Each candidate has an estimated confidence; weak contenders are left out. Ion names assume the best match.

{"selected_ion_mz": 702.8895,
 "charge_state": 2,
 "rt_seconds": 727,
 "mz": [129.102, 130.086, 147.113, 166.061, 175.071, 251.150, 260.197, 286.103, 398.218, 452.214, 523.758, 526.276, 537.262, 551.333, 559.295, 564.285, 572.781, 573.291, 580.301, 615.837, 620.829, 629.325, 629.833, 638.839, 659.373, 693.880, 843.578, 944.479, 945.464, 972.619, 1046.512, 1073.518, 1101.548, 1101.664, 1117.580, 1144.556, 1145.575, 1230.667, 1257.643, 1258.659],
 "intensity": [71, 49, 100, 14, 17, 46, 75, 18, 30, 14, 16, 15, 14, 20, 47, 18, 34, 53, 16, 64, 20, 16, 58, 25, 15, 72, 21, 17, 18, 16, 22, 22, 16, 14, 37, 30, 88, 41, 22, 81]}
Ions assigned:
* 147.11 = y1
* 260.20 = y2
* 843.58 = y7
* 972.62 = y8
* 1101.66 = y9
* 551.33 = y9²⁺
* 659.37 = y11²⁺
* 175.07 = b2
* 945.46 = b8
* 1046.51 = b9
* 523.76 = b9²⁺
* 1145.58 = b10
* 573.29 = b10²⁺
* 1258.66 = b11
* 629.83 = b11²⁺
* 129.10 = y1-H2O
* 130.09 = y1-NH3
* 286.10 = b3-H2O
* 564.29 = b10-H2O²⁺
* 620.83 = b11-H2O²⁺
* 1117.58 = a10
* 1230.67 = a11
* 693.88 = parent-H2O²⁺
Putative peptide: SSEEEKRVTVIK [99%]
PTMs: none | Formula: C59H105N17O22 | Monoisotopic mass: 1403.7620 Da | Precursor mass error: +1.7 ppm | Cleavages seen: 9 of 11 | Taxon: Homo sapiens | Precursor neutral mass: 1403.764 Da | Order not fixed by the main ion series: K6-V8

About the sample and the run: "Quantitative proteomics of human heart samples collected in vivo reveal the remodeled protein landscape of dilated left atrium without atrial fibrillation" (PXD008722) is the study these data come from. This sample is of Homo sapiens origin. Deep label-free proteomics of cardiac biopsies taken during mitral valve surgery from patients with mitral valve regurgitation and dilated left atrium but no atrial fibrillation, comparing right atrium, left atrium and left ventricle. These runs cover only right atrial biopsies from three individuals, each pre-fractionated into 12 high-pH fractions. Experimental condition: material: right atrium biopsy; clinical group: mitral valve regurgitation; fraction: 2. The digesting enzyme was trypsin. Acquisition details: instrument Q Exactive, fragmentation HCD.